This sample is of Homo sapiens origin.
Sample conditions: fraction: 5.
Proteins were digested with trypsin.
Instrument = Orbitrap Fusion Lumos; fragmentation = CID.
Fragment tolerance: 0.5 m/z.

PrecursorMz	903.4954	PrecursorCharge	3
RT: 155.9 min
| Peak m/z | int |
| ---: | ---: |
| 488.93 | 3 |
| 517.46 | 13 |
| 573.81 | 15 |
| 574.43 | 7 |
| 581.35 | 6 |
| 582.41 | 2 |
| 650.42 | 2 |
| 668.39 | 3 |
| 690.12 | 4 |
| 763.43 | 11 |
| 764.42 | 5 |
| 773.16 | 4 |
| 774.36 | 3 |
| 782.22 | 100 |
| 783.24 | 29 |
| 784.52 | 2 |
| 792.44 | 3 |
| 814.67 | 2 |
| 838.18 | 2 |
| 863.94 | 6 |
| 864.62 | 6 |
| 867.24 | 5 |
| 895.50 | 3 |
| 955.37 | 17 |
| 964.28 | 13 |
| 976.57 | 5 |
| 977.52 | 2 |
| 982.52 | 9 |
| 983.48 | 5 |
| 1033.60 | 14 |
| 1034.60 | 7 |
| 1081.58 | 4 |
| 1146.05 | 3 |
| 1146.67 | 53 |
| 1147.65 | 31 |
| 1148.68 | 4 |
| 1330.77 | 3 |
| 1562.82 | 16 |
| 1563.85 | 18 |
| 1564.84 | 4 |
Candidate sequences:
1. [TMT6plex]-LSSTSSLAGIPSPSLVSLPSFFER: strong
Mods: a TMT 6/10/11-plex tag on the N-terminus
Formula: C120[13C]4H199N28[15N]O38
Theoretical neutral mass: 2707.4635 Da
Precursor mass error: +0.3 ppm
Matched intensity: 81%
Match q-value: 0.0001
Organism: Homo sapiens
Neutral mass: 2707.464 Da
Order not fixed by the main ion series: L1-S6, L7-A8, P11-S12, P13-L15, P19-R24
Matched peaks:
517.46 b3 or b9^2
573.81 b10^2
581.35 y4-NH3
582.41 y4-NH3 13C
668.39 y5-NH3
690.12 y12^2
782.22 y14^2
792.44 b6
814.67 b15^2
863.94 b16^2
867.24 y16^2
895.50 y7
955.37 b18-H2O^2
964.28 b18^2
976.57 b8
977.52 b8 13C
982.52 y8
983.48 y8 13C
1033.60 b9
1034.60 b9 13C
1081.58 y9
1146.67 b10
1147.65 b10 13C
1330.77 b12
1562.82 y14
1563.85 y14 13C